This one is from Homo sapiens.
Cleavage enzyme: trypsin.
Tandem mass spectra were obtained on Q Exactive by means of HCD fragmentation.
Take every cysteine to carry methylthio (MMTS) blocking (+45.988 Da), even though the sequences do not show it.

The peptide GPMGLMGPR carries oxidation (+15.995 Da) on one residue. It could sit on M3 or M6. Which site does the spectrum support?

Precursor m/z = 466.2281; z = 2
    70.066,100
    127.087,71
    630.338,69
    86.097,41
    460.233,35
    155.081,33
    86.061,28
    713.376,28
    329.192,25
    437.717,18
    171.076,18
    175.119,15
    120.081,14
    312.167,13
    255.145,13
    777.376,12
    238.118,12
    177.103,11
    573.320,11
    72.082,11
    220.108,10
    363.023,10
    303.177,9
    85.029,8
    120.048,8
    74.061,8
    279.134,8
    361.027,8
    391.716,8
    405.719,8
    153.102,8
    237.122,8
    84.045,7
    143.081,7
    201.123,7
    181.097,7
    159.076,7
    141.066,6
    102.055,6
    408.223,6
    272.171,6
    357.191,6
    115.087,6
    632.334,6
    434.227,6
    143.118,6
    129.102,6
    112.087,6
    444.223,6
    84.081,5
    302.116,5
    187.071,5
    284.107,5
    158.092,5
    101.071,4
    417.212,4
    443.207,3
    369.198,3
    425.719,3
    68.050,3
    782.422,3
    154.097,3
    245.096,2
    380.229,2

The modified residue is M3: GPM[+15.9949]GLMGPR. The evidence from y4 at 460.233, y5 at 573.320 and y6 at 630.338 fits M3 and not M6.

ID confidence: confident
Ion assignments: 70.066: P immonium; 127.087: a2; 630.338: y6; 86.097: L/I immonium; 460.233: y4; 155.081: b2; 713.376: y7-CH4SO; 329.192: y3; 437.717: y8++; 175.119: y1; 312.167: y3-NH3; 255.145: y2-NH3; 777.376: y7; 238.118: b3-CH4SO; 573.320: y5; 405.719: y8-CH4SO++; 408.223: b5-CH4SO; 272.171: y2; 434.227: parent-CH4SO++; 112.087: R-NH3 immonium; 302.116: b3; 284.107: b3-H2O; 158.092: y1-NH3; 443.207: y4-NH3; 245.096: internal-PM[+15.9949]